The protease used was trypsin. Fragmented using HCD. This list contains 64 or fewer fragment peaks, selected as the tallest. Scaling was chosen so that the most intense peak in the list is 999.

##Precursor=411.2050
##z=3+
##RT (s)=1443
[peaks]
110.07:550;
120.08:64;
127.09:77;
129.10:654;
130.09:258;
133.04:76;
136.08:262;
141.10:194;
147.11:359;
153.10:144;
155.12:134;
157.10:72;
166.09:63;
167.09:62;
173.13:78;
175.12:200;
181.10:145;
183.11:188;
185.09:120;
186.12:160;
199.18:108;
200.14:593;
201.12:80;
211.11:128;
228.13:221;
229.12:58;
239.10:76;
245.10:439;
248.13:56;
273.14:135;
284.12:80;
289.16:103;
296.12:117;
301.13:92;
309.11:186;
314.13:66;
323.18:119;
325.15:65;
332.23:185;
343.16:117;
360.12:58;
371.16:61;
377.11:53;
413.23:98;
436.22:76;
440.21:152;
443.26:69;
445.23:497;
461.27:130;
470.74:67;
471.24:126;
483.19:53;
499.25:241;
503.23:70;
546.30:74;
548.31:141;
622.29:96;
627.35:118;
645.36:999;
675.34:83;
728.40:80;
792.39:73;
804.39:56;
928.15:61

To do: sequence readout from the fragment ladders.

From precursor m/z 411.2050 and charge 3+, the neutral mass comes to 1230.593 Da.

Beginning at water plus a proton (19.018), read the y ions from the C-terminus:
y1 147.11: +128.09 = K
y3 332.23: +185.12 = a gap, perhaps G + K
y4 461.27: +129.04 = E
y5 548.31: +87.04 = S
y6 645.36: +97.05 = P
y7 792.39: +147.03 = M(+15.99)
From the final y ion to the whole peptide (MH+): 439.21 = residues left unassigned

From the N-terminus, the b series, with one proton (1.007) as its origin:
b2 228.13: +227.12 = a gap, perhaps A + R, or L/I + N, or Q + V
b3 343.16: +115.03 = D
b4 440.21: +97.05 = P

Result: [gap 227.12]DPM(ox)PSE[gap 185.12]K, incomplete where a mass is shown.

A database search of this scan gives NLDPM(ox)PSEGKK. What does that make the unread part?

Gap 227.12 -> NL (227.127)
Gap 185.12 -> GK (185.116)
Calculated mass 1230.591 Da; observed 1230.593 Da.

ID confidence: 99%
Fragment annotation: y1-H2O at 129.10, y1-NH3 at 130.09, y1 at 147.11, int(PS-CO) at 157.10, int(PS) at 185.09, int(GK) at 186.12, a2 at 200.14, int(LD-CO) at 201.12, b2-NH3 at 211.11, b2 at 228.13, int(LD) at 229.12, int(PM(ox)) at 245.10, int(PSE-H2O) at 296.12, int(PSE) at 314.13, y6(2+) at 323.18, b3-H2O at 325.15, y3 at 332.23, b3 at 343.16, int(DPM(ox)) at 360.12, int(PSEG) at 371.16, y8-CH4SO(2+) at 413.23, y8-H2O(2+) at 436.22, b4 at 440.21, y4-H2O at 443.26, y8(2+) at 445.23, y4 at 461.27, int(PSEGK) at 499.25, y5 at 548.31, y6-H2O at 627.35, y6 at 645.36, y7-CH4SO at 728.40, y7 at 792.39